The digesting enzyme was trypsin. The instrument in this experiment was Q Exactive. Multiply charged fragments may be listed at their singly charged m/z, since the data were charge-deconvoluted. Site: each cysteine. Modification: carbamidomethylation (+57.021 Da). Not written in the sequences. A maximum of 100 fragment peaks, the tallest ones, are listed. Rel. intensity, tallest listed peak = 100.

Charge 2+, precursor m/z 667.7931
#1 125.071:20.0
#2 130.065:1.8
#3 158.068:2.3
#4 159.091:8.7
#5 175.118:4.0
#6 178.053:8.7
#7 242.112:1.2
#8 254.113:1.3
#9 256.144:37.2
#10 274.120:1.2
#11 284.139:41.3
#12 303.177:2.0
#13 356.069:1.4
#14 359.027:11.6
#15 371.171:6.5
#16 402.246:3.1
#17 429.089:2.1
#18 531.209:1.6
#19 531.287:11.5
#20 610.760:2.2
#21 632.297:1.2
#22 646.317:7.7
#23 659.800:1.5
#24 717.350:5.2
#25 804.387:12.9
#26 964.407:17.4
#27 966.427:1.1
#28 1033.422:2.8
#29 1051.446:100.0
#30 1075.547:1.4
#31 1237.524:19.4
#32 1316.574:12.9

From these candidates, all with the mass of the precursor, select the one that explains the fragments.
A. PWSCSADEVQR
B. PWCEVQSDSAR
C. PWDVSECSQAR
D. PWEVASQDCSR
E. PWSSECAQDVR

Candidate A. Matched b and y ions per candidate: 12 for A, 4 for B, 4 for C, 4 for D and 6 for E.

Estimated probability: 99%
Peaks accounted for:
* 159.091 = immonium W
* 175.118 = y1+
* 256.144 = a2+
* 274.120 = int(WS)
* 284.139 = b2+
* 303.177 = y2+
* 371.171 = b3+
* 402.246 = y3+
* 531.287 = y4+
* 646.317 = y5+
* 717.350 = y6+
* 804.387 = y7+
* 964.407 = y8+
* 1051.446 = y9+
* 1237.524 = y10+